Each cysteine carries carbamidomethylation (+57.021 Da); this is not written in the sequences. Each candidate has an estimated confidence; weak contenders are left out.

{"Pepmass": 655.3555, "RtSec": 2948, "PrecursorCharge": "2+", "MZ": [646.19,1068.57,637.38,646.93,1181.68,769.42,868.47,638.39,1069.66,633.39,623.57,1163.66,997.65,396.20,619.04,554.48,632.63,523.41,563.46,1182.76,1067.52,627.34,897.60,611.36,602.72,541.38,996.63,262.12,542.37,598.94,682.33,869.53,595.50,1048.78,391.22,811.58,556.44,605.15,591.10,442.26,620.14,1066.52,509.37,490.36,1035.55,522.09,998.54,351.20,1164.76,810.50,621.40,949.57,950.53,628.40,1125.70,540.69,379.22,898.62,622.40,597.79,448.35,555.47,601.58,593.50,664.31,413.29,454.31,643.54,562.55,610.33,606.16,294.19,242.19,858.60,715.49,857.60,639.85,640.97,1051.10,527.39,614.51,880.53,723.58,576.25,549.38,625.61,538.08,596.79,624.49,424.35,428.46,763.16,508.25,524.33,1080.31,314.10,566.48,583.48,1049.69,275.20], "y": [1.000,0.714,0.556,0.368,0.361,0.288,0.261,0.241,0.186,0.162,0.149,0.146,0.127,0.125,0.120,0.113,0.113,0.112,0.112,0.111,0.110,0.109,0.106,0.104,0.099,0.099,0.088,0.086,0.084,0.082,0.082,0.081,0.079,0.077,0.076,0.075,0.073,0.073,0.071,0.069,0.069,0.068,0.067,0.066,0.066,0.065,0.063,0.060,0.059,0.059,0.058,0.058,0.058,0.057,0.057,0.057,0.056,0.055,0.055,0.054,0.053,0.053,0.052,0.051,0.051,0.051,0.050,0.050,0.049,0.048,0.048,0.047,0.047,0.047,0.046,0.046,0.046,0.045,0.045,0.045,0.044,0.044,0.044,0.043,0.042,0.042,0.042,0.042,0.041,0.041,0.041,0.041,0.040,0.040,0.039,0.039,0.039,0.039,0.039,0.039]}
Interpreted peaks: y2 +DK (262.12) | y4 +SV (448.35) | y5 +F (595.50) | y6 +S (682.33) | y7 +S (769.42) | y8 +V (868.47) | y9 +E (997.65) | y10 +A (1068.57) | y11 +I (1181.68) | b2 +KI (242.19) | b4 +AE (442.26) | b5 +V (541.38) | b7 +SS (715.49) | b9 +FS (949.57) | b11 +VD (1163.66) | b4-18 (424.35) | b5-18 (523.41) | b6-18 (610.33) | b6-17 (611.36) | precursor-18^2 (646.19) | y8 M+1 (869.53) | y9 M+1 (998.54) | y10 M+1 (1069.66) | b11 M+1 (1164.76) | y11 M+1 (1182.76)
Suggested sequence: KIAEVSSFSVDK
How sure: almost certain, 99%
Chemical formula: C58H96N14O20
Calculated mass: 1308.6925 Da
Precursor mass error: +3.0 ppm
Share of listed intensity explained: 43%
Cleavages seen: 11 of 11
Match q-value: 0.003
From protein: NADH dehydrogenase-like protein YjlD (yjlD, P80861)
Order taken from the database: none

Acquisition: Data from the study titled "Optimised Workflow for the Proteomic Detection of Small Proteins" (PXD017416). Organism of origin: Bacillus subtilis subsp. subtilis str. 168. Sample details: strain: 168 trp+; material: cells; extract: trypsin digest; method: LTQ Orbitrap Elite, CID. Digestion: trypsin. Fragmentation | CID. Expect fragment mass errors of up to 0.5 m/z.